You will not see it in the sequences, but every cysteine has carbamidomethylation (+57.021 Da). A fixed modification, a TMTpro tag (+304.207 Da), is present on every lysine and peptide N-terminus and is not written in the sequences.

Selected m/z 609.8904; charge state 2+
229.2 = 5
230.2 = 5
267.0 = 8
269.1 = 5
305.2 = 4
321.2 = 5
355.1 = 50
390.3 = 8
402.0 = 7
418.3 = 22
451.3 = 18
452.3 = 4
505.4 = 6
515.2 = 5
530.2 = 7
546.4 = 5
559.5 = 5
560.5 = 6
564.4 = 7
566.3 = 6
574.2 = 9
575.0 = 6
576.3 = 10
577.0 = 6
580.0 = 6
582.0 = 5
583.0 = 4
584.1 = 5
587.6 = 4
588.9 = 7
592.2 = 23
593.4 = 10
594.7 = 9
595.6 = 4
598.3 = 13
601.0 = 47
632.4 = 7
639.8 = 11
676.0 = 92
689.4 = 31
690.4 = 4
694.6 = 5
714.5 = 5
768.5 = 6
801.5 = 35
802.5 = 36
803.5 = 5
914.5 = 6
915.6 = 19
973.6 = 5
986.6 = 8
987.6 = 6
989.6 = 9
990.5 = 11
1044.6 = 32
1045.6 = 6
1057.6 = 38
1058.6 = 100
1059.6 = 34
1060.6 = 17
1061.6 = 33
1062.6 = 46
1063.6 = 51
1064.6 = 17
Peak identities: 801.5 (y7+), 418.3 (b1+), 632.4 (b3+), 689.4 (b4+), 802.5 (b5+), 915.6 (b6+), 1044.6 (b7+), 390.3 (a1+), 601.0 (p-H2O++), 690.4 (b4+ iso1), 803.5 (b5+ iso1), 1045.6 (b7+ iso1)
First choice: ILTGLLER (high)
Elemental formula: C49[13C]7H100N12[15N]2O15
Precursor mass error: -0.5 ppm
Explained intensity: 25%
Bond coverage: 6 of 7
Source protein: F-box only protein 16 (FBXO16, Q8IX29)
Protein positions: 57-64
Taxon: Homo sapiens
Stretches of unproven order: L2-T3

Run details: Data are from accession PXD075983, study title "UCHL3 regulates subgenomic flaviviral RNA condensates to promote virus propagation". The sample analysed here came from Homo sapiens. Conditions of this sample: strain: HEK293; material: streptavidin pulldown of cell lysate; extract: biotinylated proteins (BASU proximity labelling, streptavidin enrichment); mixed conditions: ZIKV sfRNA-BoxB or control RNA motif, Zika virus or mock infection. Proteins were digested with trypsin. Instrument = Q Exactive HF; fragmentation = CID. Fragment tolerance: 0.5 m/z.